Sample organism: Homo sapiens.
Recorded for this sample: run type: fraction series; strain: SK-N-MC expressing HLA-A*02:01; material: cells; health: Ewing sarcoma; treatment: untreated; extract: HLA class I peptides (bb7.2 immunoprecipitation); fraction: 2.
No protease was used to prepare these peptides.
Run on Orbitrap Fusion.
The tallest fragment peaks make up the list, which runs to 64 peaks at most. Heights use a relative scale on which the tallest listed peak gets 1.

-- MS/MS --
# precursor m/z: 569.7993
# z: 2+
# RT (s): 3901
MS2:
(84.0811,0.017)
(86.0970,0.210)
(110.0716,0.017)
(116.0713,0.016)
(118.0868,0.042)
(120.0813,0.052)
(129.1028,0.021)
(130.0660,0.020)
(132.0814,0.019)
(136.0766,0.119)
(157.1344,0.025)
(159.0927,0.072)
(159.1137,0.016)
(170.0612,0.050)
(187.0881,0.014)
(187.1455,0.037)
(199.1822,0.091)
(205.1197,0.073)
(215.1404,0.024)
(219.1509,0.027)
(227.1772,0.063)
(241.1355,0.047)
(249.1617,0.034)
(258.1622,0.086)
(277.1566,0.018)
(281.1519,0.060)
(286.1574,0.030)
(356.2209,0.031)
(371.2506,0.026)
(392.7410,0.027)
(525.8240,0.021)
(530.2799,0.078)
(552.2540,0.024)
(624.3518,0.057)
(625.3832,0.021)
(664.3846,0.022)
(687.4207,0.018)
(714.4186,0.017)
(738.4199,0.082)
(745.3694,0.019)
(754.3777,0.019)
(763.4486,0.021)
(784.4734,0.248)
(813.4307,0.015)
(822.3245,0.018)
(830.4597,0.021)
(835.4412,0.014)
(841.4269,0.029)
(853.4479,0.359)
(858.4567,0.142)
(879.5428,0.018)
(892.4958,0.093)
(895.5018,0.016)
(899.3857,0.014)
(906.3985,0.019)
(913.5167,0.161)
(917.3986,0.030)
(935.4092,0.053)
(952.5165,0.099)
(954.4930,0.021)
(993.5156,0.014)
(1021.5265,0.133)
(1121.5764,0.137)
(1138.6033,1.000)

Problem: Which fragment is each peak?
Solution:
  118.0868 y1 +V
  281.1519 y2 +Y
  738.4199 y6
  853.4479 y7 +D
  952.5165 y8 +V
  286.1574 b2 +WV
  745.3694 b6
  858.4567 b7 +I
  1021.5265 b8 +Y
  835.4412 y7-18
  841.4269 b7-17
  258.1622 a2
  830.4597 a7
  1138.6033 parent
  86.0970 immonium L/I
  136.0766 immonium Y
  159.0927 immonium W

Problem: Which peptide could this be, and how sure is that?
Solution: WVDSRTIYV
Match probability: 99%

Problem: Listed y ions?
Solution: y1, y2, y6, y7 and y8.

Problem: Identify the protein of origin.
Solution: Phospholipid-transporting ATPase IH (ATP11A, P98196), residues 20 to 28.

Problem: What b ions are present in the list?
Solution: b2, b6, b7 and b8.

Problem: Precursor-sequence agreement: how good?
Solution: Calc. m/z 569.7982, error +1.9 ppm.